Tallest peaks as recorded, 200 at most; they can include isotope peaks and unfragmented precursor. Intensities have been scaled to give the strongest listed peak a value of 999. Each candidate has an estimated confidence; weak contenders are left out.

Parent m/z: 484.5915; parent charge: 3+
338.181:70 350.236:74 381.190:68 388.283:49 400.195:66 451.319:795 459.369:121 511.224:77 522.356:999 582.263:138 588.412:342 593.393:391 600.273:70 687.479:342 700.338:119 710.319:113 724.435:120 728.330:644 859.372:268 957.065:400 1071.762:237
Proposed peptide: ENREAQMAAK[TMTpro], probability 0.99
Elemental formula: C53[13C]7H103N17[15N]2O20S
Monoisotopic mass: 1450.7523 Da
Share of listed intensity explained: 69%
Protein match: Stathmin (STMN1, P16949)
Location: 110-119
Measured neutral mass: 1450.753 Da
Identified fragments:
451.319 y1
522.356 y2
593.393 y3
724.435 y4
400.195 b3
600.273 b5
728.330 b6
859.372 b7
511.224 b4-H2O
582.263 b5-H2O
710.319 b6-H2O
700.338 a6

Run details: Origin (species): Homo sapiens. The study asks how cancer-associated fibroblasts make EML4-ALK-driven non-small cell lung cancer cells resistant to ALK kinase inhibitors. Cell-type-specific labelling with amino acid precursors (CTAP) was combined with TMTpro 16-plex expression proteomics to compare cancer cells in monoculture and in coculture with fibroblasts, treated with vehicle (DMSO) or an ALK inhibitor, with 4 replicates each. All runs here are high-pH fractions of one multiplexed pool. Recorded for this sample: run type: fraction series; extract: whole proteome (no phospho-enrichment); tmt channels: vehicle (DMSO) or ALK inhibitor (AL1), monoculture or coculture with fibroblasts, 4 replicates each; fraction: 02. Proteins were digested with trypsin. Spectra were acquired on Q Exactive.